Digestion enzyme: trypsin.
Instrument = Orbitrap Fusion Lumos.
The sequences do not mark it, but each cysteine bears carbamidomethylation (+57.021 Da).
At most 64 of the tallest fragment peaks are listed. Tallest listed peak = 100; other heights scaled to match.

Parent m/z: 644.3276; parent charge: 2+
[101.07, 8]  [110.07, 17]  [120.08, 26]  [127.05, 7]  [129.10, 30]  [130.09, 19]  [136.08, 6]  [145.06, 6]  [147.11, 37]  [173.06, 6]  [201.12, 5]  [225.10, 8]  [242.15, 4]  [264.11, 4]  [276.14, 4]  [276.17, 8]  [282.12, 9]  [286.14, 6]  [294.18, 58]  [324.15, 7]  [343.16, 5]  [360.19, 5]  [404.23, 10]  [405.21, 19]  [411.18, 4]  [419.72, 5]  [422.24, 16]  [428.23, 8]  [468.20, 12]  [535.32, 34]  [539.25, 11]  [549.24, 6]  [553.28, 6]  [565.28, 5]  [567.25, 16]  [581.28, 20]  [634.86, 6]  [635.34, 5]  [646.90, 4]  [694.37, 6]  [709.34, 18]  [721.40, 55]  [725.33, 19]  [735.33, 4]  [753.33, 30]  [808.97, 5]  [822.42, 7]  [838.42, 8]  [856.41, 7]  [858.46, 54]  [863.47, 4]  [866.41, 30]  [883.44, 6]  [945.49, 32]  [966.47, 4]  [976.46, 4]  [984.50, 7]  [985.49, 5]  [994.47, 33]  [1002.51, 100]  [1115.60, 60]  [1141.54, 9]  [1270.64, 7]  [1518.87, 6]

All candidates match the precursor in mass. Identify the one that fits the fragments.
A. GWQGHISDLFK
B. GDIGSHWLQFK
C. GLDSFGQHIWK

Best fit: B
Ion types: b and y; matched: 4 for A, 17 for B and 4 for C.

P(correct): 99%
Peaks accounted for: y8 1002.51; y9 1115.60; y2 294.18; y5 721.40; y6 858.46; y1 147.11; y4 535.32; b9 994.47; y7 945.49; b8 866.41; b7 753.33; y1-H2O 129.10; immonium F 120.08; y3-NH3 405.21; y1-NH3 130.09; a7 725.33; immonium H 110.07; b6 567.25; y3 422.24; int. GSHW 468.20; y3-H2O 404.23; int. GSH 282.12; b10 1141.54; int. SH 225.10; int. WLQ 428.23; a8 838.42; y2-H2O 276.17; immonium Q 101.07; int. HW 324.15; y8-H2O 984.50; b3 286.14; a2 145.06; b6-H2O 549.24; b2 173.06; int. HWLQ 565.28; b4 343.16; y8-NH3 985.49; a9 966.47; b9-H2O 976.46; int. GSH-H2O 264.11; int. SHW 411.18; int. QF 276.14; int. LQ 242.15